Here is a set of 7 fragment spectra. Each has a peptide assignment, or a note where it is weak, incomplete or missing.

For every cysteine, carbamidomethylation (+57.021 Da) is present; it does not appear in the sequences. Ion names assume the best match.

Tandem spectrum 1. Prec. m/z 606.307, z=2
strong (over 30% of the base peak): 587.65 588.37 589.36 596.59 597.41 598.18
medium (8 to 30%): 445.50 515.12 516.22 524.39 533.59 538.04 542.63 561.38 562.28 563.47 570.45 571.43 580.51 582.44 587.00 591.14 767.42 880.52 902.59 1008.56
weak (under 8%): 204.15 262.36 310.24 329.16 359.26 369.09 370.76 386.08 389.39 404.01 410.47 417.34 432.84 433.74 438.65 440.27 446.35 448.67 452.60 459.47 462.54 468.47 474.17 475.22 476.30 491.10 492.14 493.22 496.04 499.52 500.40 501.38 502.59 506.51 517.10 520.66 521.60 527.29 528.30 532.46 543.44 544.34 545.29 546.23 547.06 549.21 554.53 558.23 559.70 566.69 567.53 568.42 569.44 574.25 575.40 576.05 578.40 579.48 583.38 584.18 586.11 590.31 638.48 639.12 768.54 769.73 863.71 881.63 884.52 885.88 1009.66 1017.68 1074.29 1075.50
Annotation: 204.15 y2, 445.50 y4, 902.59 y8, 1017.68 y9, 538.04 y10(2+), 310.24 b3, 767.42 b7, 880.52 b8, 1008.56 b9, 533.59 b10(2+), 597.41 parent-18(2+), 446.35 y4 isotope, 768.54 b7 isotope, 881.63 b8 isotope, 1009.66 b9 isotope
Rank 1: HGDQEAELKGK (firm)
Calculated mass: 1210.5942 Da; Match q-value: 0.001; Species: Mus musculus

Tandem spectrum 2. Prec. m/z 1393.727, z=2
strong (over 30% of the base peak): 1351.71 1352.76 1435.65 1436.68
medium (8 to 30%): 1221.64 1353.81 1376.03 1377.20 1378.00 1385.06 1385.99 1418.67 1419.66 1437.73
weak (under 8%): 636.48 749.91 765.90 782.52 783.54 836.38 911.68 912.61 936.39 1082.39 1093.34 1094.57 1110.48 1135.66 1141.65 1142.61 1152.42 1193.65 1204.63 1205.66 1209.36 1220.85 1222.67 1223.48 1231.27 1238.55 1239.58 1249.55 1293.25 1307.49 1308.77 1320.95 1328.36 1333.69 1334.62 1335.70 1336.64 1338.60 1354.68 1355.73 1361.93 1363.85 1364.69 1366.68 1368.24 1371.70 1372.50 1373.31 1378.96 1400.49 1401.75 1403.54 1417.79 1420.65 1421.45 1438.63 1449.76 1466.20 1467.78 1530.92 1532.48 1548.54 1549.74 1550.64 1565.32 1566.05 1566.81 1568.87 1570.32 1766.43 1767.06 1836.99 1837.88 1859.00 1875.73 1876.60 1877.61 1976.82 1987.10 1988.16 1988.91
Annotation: 782.52 y7, 911.68 y8, 1238.55 y11, 1351.71 y12, 1566.05 y14, 1221.64 b12, 1435.65 b14, 1333.69 y12-18, 1417.79 b14-18, 1418.67 b14-17, 1193.65 a12, 1385.06 parent-18(2+), 912.61 y8 isotope, 1222.67 b12 isotope, 1334.62 y12-18 isotope, 1352.76 y12 isotope, 1419.66 b14-17 isotope, 1436.68 b14 isotope
Rank 1: RAVPPNNSNAAEVDLPTEELQGLVPR (good)
Calculated mass: 2785.4359 Da; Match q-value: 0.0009; Species: Mus musculus

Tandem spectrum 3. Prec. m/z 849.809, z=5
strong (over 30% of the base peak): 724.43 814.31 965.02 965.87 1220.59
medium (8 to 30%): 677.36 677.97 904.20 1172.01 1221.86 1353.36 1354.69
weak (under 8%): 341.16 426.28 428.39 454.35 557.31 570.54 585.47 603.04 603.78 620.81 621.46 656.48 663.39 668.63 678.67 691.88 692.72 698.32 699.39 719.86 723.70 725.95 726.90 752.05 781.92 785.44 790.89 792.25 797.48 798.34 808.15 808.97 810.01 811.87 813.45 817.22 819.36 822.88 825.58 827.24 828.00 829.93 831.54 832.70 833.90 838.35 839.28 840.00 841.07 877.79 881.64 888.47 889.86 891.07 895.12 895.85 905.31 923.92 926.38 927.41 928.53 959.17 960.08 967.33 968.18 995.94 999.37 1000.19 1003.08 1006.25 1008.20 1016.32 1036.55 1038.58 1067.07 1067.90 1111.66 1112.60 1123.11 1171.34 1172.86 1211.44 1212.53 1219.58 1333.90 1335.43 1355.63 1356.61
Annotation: 797.48 y8, 1220.59 y12, 724.43 y14(2+), 1016.32 y19(2+), 677.97 y19(3+), 621.46 b10(2+), 967.33 b8-17, 798.34 y8 isotope, 968.18 b8-17 isotope
Rank 1: CQDGSLWHQEAVTACAVTSLIKDLNINDHNGNPSAPPSK (good)
Calculated mass: 4244.0015 Da; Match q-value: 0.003; Species: Mus musculus

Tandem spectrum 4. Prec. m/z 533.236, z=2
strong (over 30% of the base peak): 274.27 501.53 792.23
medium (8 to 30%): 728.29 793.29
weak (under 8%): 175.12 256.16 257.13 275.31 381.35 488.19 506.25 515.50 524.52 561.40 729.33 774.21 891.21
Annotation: 175.12 y1, 274.27 y2, 381.35 y6(2+), 792.23 b6, 256.16 y2-18, 257.13 y2-17, 774.21 b6-18, 793.29 b6 isotope
Rank 1: [Acetyl]-M[Oxidation]DSERDVR (good)
Calculated mass: 1064.4557 Da; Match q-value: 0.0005; Species: Mus musculus

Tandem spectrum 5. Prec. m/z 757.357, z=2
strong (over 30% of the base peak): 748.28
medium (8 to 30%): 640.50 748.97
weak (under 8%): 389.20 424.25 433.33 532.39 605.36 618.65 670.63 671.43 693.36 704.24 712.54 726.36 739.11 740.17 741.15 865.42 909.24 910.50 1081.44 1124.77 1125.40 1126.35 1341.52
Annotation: 605.36 y5, 1081.44 y9, 433.33 b4, 909.24 b8, 532.39 y9-18(2+), 640.50 y11-18(2+), 748.28 parent-18(2+)
Rank 1: SETDEYLAKQSDK (tentative)

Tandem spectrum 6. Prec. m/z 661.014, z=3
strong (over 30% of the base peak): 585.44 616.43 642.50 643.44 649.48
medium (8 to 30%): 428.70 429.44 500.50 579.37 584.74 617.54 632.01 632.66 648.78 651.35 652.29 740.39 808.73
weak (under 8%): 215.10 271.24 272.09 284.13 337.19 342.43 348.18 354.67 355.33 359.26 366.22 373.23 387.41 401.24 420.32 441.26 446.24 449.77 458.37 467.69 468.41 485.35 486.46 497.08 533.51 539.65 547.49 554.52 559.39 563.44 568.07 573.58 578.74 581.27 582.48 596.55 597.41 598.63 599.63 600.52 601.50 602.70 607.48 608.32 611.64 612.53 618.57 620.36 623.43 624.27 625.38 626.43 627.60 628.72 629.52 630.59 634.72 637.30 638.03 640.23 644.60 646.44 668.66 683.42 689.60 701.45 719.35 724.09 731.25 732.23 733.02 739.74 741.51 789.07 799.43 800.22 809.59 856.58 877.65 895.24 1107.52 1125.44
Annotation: 387.41 y3, 500.50 y4, 856.58 y7, 428.70 y7(2+), 632.01 y10(2+), 740.39 y12(2+), 808.73 y13(2+), 585.44 y14(3+), 366.22 b3, 719.35 b6, 1125.44 b9, 579.37 y14-18(3+) or y14-17(3+)
Rank 1: IDHHTDKYDNNKLIVR (firm)
Calculated mass: 1980.0177 Da; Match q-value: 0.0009; Species: Mus musculus

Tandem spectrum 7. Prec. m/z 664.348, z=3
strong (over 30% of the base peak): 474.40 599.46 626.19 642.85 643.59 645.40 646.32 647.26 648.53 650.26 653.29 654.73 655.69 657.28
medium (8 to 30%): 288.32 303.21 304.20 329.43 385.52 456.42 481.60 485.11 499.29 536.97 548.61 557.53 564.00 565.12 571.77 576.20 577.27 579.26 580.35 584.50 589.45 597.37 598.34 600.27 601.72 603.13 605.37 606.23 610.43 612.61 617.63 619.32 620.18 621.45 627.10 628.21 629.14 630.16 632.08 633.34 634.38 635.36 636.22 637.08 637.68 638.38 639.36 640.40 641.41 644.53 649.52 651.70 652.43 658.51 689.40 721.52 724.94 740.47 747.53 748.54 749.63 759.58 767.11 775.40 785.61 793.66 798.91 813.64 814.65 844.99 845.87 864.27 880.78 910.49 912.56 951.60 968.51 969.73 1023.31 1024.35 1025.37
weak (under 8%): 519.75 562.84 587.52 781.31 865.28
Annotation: 303.21 y2, 657.28 y5, 968.51 y8, 654.73 y11(2+), 626.19 y16(3+), 1023.31 b9, 844.99 b15(2+), 1024.35 b9 isotope
Rank 1: DFSM[Oxidation]ADKVLPTIPKEQR (good)
Calculated mass: 1990.0194 Da; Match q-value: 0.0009; Species: Mus musculus

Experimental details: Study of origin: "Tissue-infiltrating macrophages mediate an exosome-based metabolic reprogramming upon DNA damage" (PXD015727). Species sampled: Mus musculus. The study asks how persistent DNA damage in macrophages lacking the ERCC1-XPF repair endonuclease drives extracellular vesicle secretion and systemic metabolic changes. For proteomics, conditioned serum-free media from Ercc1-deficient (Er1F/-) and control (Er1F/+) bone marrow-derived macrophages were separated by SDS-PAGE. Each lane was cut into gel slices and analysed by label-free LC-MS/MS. Peptides were produced with trypsin as the protease. The instrument used was LTQ Orbitrap. MS2 resolution: low (0.5 m/z tolerance).